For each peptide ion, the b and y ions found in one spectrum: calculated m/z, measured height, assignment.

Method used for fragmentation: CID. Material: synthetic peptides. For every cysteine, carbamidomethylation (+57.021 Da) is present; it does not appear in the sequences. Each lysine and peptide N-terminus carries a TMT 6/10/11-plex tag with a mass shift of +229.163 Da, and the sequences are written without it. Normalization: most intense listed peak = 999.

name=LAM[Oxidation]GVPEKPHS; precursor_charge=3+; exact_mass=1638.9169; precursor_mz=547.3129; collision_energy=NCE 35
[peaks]
650.89 [999] [b8(2+)]
462.26 [698] [y6(2+)]
618.35 [452] [b4]
717.42 [358] [b5]
923.51 [320] [y6]
340.16 [189] [y3]
511.80 [151] [y7(2+)]
414.29 [113] [b2]
540.31 [113] [y8(2+)]
697.42 [113] [y4]
699.41 [94] [b9(2+)]
561.33 [75] [b3]
243.11 [38] [y2]
349.21 [38] [y4(2+)]
649.34 [38] [y10(2+)]
943.51 [38] [b7]
343.25 [19] [b1]
613.82 [19] [y9(2+)]
826.46 [19] [y5]

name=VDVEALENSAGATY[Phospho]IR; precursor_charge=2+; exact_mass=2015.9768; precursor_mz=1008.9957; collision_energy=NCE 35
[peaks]
444.27 [999] [b2]
985.54 [749] [b7]
743.41 [719] [b5]
672.38 [709] [b4]
856.50 [649] [b6]
760.34 [549] [y6]
1573.73 [529] [y14]
1032.45 [480] [y9]
1345.61 [450] [y12]
918.41 [410] [y8]
1099.58 [400] [b8]
1274.58 [290] [y11]
543.33 [280] [b3]
1257.65 [280] [b10]
831.38 [240] [y7]
1186.62 [240] [b9]
632.28 [220] [y4]
1314.67 [210] [b11]
1385.71 [210] [b12]
1688.75 [200] [y15]
703.32 [170] [y5]
1842.87 [160] [b15]
673.31 [150] [y12(2+)]
1161.49 [150] [y10]
329.24 [130] [b1]
1474.66 [110] [y13]
531.23 [100] [y3]
1486.76 [90] [b13]
1729.79 [30] [b14]
288.20 [10] [y2]
516.73 [10] [y9(2+)]

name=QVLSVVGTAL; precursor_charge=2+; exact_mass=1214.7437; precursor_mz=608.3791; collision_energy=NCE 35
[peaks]
460.28 [999] [y5]
756.48 [999] [b5]
855.55 [832] [b6]
457.30 [500] [b2]
361.21 [333] [y4]
570.38 [333] [b3]
858.53 [333] [y9]
1013.62 [333] [b8]
912.57 [166] [b7]

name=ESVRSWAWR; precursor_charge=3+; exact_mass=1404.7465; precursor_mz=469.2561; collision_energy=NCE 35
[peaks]
616.32 [999] [b8(2+)]
523.29 [779] [b7(2+)]
524.28 [460] [y8(2+)]
705.35 [400] [y5]
351.21 [360] [b4(2+)]
432.24 [340] [y3]
618.31 [250] [y4]
446.24 [240] [b2]
175.12 [200] [y1]
545.31 [200] [b3]
361.20 [140] [y2]
359.21 [130] [b1]
487.77 [120] [b6(2+)]
394.73 [80] [b5(2+)]
431.23 [50] [y6(2+)]
480.76 [50] [y7(2+)]
1045.56 [50] [b7]
309.66 [10] [y4(2+)]
353.18 [10] [y5(2+)]

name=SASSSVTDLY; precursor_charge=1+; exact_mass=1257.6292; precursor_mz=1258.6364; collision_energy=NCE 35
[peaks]
964.48 [999] [b8]
1077.56 [539] [b9]
748.40 [140] [b6]
649.34 [110] [b5]
849.45 [100] [b7]
562.30 [40] [b4]
475.27 [30] [b3]
388.24 [20] [b2]

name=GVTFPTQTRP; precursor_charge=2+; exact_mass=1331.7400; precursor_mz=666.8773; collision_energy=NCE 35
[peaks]
609.35 [999] [b9(2+)]
634.38 [769] [b4]
947.49 [330] [y8]
699.38 [280] [y6]
487.31 [250] [b3]
386.26 [200] [b2]
846.45 [160] [y7]
832.48 [150] [b6]
287.19 [130] [b1]
960.54 [110] [b7]
501.28 [80] [y4]
602.33 [80] [y5]
1046.56 [70] [y9]
1061.58 [60] [b8]
731.43 [50] [b5]
373.22 [30] [y3]
272.17 [20] [y2]
423.73 [20] [y7(2+)]
523.79 [20] [y9(2+)]

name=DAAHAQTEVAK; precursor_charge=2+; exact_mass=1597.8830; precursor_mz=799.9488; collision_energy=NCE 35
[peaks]
776.47 [999] [y5]
975.57 [480] [y7]
487.27 [400] [b3]
624.33 [370] [b4]
695.37 [360] [b5]
675.42 [270] [y4]
1112.63 [260] [y8]
376.28 [190] [y1]
546.38 [190] [y3]
823.43 [190] [b6]
904.53 [170] [y6]
447.31 [140] [y2]
1254.70 [140] [y10]
345.20 [130] [b1]
1053.52 [130] [b8]
1183.66 [110] [y9]
527.26 [90] [b8(2+)]
1223.62 [90] [b10]
416.23 [80] [b2]
924.47 [70] [b7]
1152.58 [70] [b9]
488.29 [40] [y7(2+)]
412.22 [30] [b6(2+)]
612.31 [30] [b10(2+)]
462.74 [20] [b7(2+)]
556.82 [20] [y8(2+)]
576.80 [20] [b9(2+)]

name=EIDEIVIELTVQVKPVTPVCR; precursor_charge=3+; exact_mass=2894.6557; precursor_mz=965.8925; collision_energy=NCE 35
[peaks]
1034.62 [999] [b14(2+)]
828.44 [723] [y7]
928.52 [568] [b6]
829.45 [551] [b5]
1183.20 [500] [b17(2+)]
531.27 [396] [y4]
587.32 [327] [b3]
806.97 [327] [y12(2+)]
716.37 [293] [b4]
1361.28 [293] [b20(2+)]
1155.18 [258] [y18(2+)]
1185.70 [258] [y8]
1170.65 [241] [b8]
1041.60 [224] [b7]
1212.69 [224] [y19(2+)]
1284.77 [224] [y9]
706.92 [207] [y10(2+)]
756.45 [207] [y11(2+)]
863.52 [207] [y13(2+)]
1269.23 [207] [y20(2+)]
1412.82 [172] [y10]
642.89 [138] [y9(2+)]
1283.73 [138] [b9]
359.21 [121] [b1]
593.35 [121] [y8(2+)]
1132.68 [121] [b16(2+)]
632.32 [103] [y5]
731.39 [103] [y6]
984.58 [103] [y15(2+)]
1090.66 [86] [y17(2+)]
414.72 [69] [y7(2+)]
472.30 [69] [b2]
1384.78 [69] [b10]
1612.94 [69] [y12]
928.04 [52] [y14(2+)]
1511.89 [52] [y11]
1611.90 [34] [b12]
1710.97 [34] [b13]
434.22 [17] [y3]
1231.73 [17] [b18(2+)]
1483.85 [17] [b11]